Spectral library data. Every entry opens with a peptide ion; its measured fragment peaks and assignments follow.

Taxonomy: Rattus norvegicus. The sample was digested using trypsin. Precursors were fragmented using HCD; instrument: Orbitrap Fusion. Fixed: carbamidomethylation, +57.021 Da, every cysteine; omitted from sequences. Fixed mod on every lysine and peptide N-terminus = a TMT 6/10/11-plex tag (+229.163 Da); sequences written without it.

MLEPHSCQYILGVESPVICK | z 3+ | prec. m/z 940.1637
120.081 | 14
136.075 | 6 imm. Y
138.055 | 6
141.102 | 3
155.126 | 4
156.123 | 3
158.092 | 3
167.081 | 4 internal SP-H2O
169.133 | 8 internal PV-CO
173.149 | 4
175.119 | 12
176.160 | 6
183.149 | 5
185.092 | 4 internal SP
186.153 | 8
188.159 | 8
197.128 | 4 internal PV
199.108 | 3
201.123 | 3
207.124 | 8 internal PH-CO
211.144 | 4
212.103 | 3
226.119 | 5
228.134 | 3
229.167 | 3
230.170 | 100 intact tag
230.176 | 5
235.119 | 15 internal PH
248.181 | 29
273.212 | 6
284.160 | 5 internal SPV
287.191 | 4
289.096 | 6 internal CQ
296.124 | 3
301.207 | 6
310.213 | 3 internal PVI
315.259 | 3
322.151 | 3 internal PHS
331.217 | 5
333.216 | 6 a1
340.186 | 3 internal LEP
343.254 | 7
344.213 | 4
345.197 | 3
361.211 | 9 b1
365.240 | 4
376.130 | 3 internal SCQ
376.276 | 33 y1
396.225 | 3
402.291 | 6
405.231 | 18
419.228 | 19 b5^2+
430.286 | 7
446.300 | 4 a2
448.746 | 7
453.739 | 6 b6-H2O^2+
462.744 | 14 b6^2+
471.257 | 7
474.295 | 15 b2
487.271 | 5
488.251 | 9
489.359 | 3
491.071 | 3
497.255 | 3
505.319 | 3
517.320 | 3
519.757 | 6
528.763 | 9
531.297 | 3 y7^2+
533.754 | 14 b7-H2O^2+
536.306 | 27 y2
542.266 | 4
542.760 | 15 b7^2+
551.273 | 16
561.284 | 6
570.382 | 4
575.343 | 7 a3
592.792 | 8
597.783 | 5 b8-H2O^2+
603.337 | 78 b3
606.789 | 20 b8^2+
610.238 | 3 internal PHSCQ
641.420 | 3
649.390 | 17 y3
657.266 | 3
674.325 | 11
679.813 | 3 b9-NH3^2+
688.321 | 15 b9^2+
700.390 | 14 b4
726.426 | 3
732.370 | 4
809.453 | 3 a5
837.450 | 9 b5
845.512 | 16 y5
861.544 | 3
932.541 | 5 y6
1084.509 | 4 b7
1183.659 | 3
1217.683 | 4 y9
1506.816 | 3
Reliability: secure, 99%

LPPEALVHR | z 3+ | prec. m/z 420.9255
120.081 | 2
132.081 | 2
155.092 | 2
156.077 | 2
156.592 | 2 y2^2+
157.108 | 1 y1-H2O
157.133 | 2
158.092 | 5 y1-NH3
159.091 | 6
166.061 | 2
170.060 | 2
173.149 | 2
175.119 | 26 y1
176.159 | 2
180.088 | 1
185.165 | 1
186.153 | 2
188.159 | 2
195.113 | 3 internal PP
206.127 | 1 y3^2+
206.659 | 1
209.139 | 2 internal VH-CO
220.108 | 2
227.102 | 3 internal PE
229.167 | 1
230.170 | 36 intact tag
230.176 | 2
234.134 | 1
237.134 | 6 internal VH
247.197 | 2
248.180 | 3
251.150 | 1
252.145 | 6
263.686 | 2
277.140 | 3
278.124 | 3
294.167 | 2 y2-H2O
295.151 | 9 y2-NH3
296.160 | 2
298.139 | 2 internal PEA
299.679 | 14
312.178 | 13 y2
315.259 | 16 a1
324.155 | 7 internal PPE
328.190 | 2
336.206 | 3
341.198 | 1
342.251 | 3
343.254 | 100 b1
345.197 | 1
349.243 | 1
350.203 | 4
350.219 | 1 internal LVH
352.172 | 1
358.229 | 2
367.198 | 2
369.245 | 2
370.735 | 2
376.276 | 4
377.239 | 2
392.747 | 5
394.219 | 4 y3-NH3
395.192 | 3 internal PPEA
396.317 | 1
397.183 | 1
406.745 | 2
411.246 | 19 y3
415.193 | 2
432.220 | 3
440.307 | 6 b2
461.277 | 3
473.255 | 3
475.776 | 1
476.261 | 2
480.281 | 1
507.303 | 1 y4-NH3
524.330 | 9 y4
544.802 | 1
578.340 | 2 y5-NH3
581.323 | 1
595.367 | 14 y5
598.351 | 3
618.299 | 4
638.406 | 4 a4
666.402 | 13 b4
681.389 | 1
699.398 | 2
706.398 | 3 y6-H2O
709.444 | 2 a5
724.409 | 4 y6
737.438 | 4 b5
784.487 | 2
812.481 | 1
821.461 | 3 y7
Reliability: secure, 99%